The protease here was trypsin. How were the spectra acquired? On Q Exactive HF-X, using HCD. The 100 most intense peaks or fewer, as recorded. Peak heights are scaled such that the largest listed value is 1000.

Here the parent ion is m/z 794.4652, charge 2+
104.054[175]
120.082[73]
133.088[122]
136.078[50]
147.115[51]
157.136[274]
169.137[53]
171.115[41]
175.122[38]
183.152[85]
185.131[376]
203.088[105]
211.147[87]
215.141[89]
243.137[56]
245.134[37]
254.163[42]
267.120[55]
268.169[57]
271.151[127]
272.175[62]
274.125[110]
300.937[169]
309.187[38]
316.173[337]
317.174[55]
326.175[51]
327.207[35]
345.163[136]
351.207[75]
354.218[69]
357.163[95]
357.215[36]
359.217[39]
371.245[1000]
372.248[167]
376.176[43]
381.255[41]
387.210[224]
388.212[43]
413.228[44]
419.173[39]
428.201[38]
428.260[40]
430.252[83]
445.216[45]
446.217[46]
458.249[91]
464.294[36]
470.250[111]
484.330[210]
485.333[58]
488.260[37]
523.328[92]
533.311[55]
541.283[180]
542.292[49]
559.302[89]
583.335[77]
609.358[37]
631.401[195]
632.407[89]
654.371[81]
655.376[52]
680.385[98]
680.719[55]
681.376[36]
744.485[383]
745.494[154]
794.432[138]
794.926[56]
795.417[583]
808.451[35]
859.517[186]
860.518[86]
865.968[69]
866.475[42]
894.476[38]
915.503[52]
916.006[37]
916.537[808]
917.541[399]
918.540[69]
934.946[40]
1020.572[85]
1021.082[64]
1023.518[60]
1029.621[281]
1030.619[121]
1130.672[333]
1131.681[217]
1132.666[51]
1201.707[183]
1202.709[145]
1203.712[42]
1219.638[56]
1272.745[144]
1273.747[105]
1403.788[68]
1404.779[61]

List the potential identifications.
AIMAATLGN(+0.98)LFIPRV - 99%

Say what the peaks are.
371.245	y3
916.537	y8
917.541	y8 isotope
744.485	y6
185.131	b2
316.173	b3
1130.672	y10
1029.621	y9
157.136	a2
387.210	b4
1131.681	y10 isotope
484.330	y4
631.401	y5
859.517	y7
1201.707	y11
541.283	b6-H2O
104.054	imm. M
372.248	y3 isotope
745.494	y6 isotope
1202.709	y11 isotope
1272.745	y12
1030.619	y9 isotope
274.125	int. MAA
203.088	int. MA
1273.747	y12 isotope
458.249	b5
559.302	b6
632.407	y5 isotope
215.141	int. TL
211.147	int. IP
860.518	y7 isotope
183.152	int. IP-CO
430.252	a5
654.371	b7-H2O
120.082	imm. F
918.540	y8 2nd isotope
354.218	y3-NH3
1403.788	y13
485.333	y4 isotope
317.174	b3 isotope
655.376	b7-H2O isotope
388.212	b4 isotope
254.163	int. PR
1203.712	y11 2nd isotope
171.115	int. LG
359.217	a4
245.134	int. IM

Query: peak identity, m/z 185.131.
At m/z 185.131 the ion is b2, which denotes the first 2 residues (AI), charge 1+.

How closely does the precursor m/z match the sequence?
The theoretical m/z is 794.4500, which gives an error of +19.1 ppm.

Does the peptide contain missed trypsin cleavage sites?
Total missed: 1 (after R14).

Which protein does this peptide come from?
Ornithine carbamoyltransferase (argF, A0AAW8R9Z6, Carnobacterium divergens), residues 324 to 338; it is shared, with other genes numbering 1.